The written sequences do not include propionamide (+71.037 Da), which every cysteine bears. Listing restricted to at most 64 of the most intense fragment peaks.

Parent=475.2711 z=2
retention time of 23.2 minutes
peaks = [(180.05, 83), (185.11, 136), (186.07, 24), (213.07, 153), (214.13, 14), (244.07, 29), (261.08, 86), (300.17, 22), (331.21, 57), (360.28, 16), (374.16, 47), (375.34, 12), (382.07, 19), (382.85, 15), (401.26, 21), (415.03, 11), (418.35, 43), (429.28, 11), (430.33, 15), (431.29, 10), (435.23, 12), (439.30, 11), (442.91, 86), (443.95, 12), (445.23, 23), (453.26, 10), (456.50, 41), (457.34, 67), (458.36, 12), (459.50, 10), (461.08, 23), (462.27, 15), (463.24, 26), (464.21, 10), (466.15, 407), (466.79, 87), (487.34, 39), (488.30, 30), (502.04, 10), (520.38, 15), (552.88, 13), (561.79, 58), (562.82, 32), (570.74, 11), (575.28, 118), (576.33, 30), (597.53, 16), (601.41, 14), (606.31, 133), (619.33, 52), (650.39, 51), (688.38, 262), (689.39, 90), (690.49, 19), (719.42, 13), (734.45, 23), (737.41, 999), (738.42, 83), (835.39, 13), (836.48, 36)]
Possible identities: {"IVSYGVSPK": "99%"}
Modifications: none | Monoisotopic mass: 948.5280 Da | Bonds covered: 5 of 8 | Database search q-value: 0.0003
What each peak is:
331.21 y3
487.34 y5
650.39 y6
737.41 y7
836.48 y8
213.07 b2
300.17 b3
463.24 b4
619.33 b6
445.23 b4-H2O
688.38 b7-H2O
185.11 a2
466.15 precursor-H2O^2+
464.21 b4 13C
689.39 b7-H2O 13C
738.42 y7 13C

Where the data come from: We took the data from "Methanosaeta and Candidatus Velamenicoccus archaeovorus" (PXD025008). Proteolysis was carried out with trypsin. Acquisition: CID on LTQ Orbitrap Velos. Fragment masses are of low resolution, good to about 0.5 m/z.